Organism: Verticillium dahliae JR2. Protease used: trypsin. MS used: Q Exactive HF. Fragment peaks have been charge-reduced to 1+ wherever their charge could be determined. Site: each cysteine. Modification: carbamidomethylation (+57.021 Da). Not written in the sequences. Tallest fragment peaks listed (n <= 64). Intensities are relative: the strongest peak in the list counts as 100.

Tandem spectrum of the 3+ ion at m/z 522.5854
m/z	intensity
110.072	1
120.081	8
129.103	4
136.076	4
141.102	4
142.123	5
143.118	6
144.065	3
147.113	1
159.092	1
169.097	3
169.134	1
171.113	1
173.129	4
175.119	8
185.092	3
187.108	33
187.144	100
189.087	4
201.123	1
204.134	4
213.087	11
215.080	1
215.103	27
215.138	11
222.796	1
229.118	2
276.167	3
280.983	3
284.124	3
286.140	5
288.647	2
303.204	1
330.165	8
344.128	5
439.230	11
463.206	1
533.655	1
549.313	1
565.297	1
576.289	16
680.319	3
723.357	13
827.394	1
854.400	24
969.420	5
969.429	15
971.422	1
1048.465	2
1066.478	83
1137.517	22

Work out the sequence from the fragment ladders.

The precursor appears at m/z 522.5854 with charge 3+; its neutral mass is 1564.734 Da.

Here is the y series, read from the C-terminus and starting from water plus a proton (19.018):
y1 175.119: +156.101 = R
y2 276.167: +101.048 = T
y3 439.230: +163.063 = Y
y4 576.289: +137.059 = H
y5 723.357: +147.068 = F
y6 854.400: +131.043 = M
y7 969.420: +115.020 = D
y8 1066.478: +97.058 = P
y9 1137.517: +71.039 = A
Gap between the last y ion and the whole peptide (MH+): 428.22 = residues not identified by this step

Series: b; read from: N-terminus; start: a proton (1.007):
b2 215.138: +214.131 = a gap (could be L/I + T, in either order)
b3 330.165: +115.027 = D

Given the precursor mass, the b ion at 330.165 and the y ion at 1137.517 break bonds that are 99.07 apart: V

Combined: (214.131 Da)DVAPDMFHYTR. These steps give only the mass of each gap.

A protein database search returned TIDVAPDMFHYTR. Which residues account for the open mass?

- TI: calculated 214.132, observed 214.131
Calculated mass 1564.734 Da; observed 1564.734 Da.

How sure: 0.99
Peaks accounted for:
110.072 Imm-H
120.081 Imm-F
136.076 Imm-Y
141.102 int(AP-CO)
143.118 int(VA-CO)
169.097 int(AP)
171.113 int(VA)
175.119 y1
185.092 int(PD-CO)
187.108 int(DV-CO)
187.144 a2
201.123 int(ID-CO)
213.087 int(PD)
215.103 int(DV)
215.138 b2
229.118 int(ID)
276.167 y2
284.124 int(APD)
286.140 int(DVA)
288.647 y4^2
330.165 b3
344.128 int(PDM)
439.230 y3
576.289 y4
723.357 y5
854.400 y6
969.420 y7
1048.465 y8-H2O
1066.478 y8
1137.517 y9